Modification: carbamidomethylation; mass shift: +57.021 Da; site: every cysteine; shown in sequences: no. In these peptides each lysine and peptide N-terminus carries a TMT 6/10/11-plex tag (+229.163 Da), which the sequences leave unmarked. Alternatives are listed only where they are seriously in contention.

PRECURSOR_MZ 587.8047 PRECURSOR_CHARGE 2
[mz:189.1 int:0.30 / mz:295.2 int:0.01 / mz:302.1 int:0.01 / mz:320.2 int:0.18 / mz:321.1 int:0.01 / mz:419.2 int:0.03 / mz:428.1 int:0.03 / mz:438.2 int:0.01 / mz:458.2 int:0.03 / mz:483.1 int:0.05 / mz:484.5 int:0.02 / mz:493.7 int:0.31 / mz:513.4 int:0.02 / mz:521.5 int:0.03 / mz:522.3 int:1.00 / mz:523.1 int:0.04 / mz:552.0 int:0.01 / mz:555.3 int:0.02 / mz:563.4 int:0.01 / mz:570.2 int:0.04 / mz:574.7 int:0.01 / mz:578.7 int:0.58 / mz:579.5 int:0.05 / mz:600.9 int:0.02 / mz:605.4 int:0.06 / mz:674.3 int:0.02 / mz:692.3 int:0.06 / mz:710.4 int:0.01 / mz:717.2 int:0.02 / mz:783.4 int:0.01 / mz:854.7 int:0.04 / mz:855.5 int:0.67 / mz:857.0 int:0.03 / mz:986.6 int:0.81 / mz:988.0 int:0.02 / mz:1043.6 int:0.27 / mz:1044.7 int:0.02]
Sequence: LDFSYMGL - confident
Mods: only the fixed ones
Chemical formula: C52[13C]4H84N9[15N]O15S
Theoretical neutral mass: 1173.5943 Da
Bond coverage: 6 of 7
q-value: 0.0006
Measured neutral mass: 1173.595 Da
Cleavage: one end was not made by the enzyme
Annotation:
189.1  y2
320.2  y3
458.2  b2
483.1  y4
570.2  y5
578.7  prec-H2O²⁺
605.4  b3
692.3  b4
855.5  b5
986.6  b6
1043.6  b7
1044.7  b7 isotope

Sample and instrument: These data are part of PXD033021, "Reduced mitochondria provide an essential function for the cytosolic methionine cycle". Species: Paratrimastix pyriformis. Protein digestion was performed with trypsin. Spectra were recorded on Orbitrap Fusion using CID fragmentation. Fragment tolerance: 0.5 m/z.